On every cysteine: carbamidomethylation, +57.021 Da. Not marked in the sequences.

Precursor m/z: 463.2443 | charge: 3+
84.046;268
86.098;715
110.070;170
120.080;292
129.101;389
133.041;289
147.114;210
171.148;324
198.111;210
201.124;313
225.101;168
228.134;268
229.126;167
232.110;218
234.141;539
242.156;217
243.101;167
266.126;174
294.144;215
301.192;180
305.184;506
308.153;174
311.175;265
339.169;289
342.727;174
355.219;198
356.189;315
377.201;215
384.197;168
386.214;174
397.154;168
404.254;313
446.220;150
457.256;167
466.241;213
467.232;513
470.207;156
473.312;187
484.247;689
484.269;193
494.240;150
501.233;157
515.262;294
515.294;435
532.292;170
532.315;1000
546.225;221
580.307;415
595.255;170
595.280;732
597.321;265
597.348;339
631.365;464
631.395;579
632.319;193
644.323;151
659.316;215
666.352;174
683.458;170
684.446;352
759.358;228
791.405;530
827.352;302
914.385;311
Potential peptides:
  QNLQICVQVASK (0.55)
  QNLQLCVQVASK (0.45)
Precursor neutral mass: 1386.711 Da
Peak identities for the leading candidate: 532.315 (y5) | 86.098 (imm(L/I)) | 484.247 (b4) | 234.141 (y2) | 791.405 (y7) | 467.232 (b4-NH3) | 305.184 (y3) | 580.307 (b5-NH3) | 129.101 (y1-H2O) | 356.189 (b3) | 404.254 (y4) | 515.262 (int LQIC) | 339.169 (b3-NH3) | 84.046 (imm(Q-NH3)) | 466.241 (b4-H2O) | 147.114 (y1) | 225.101 (b2-H2O)

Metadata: Sample origin: Homo sapiens. Experimental condition: strain: 201B7 induced pluripotent stem cell line (passage 32); material: cell lysate tryptic digest. The protein sample was treated with trypsin for digestion. Acquired on TripleTOF 5600.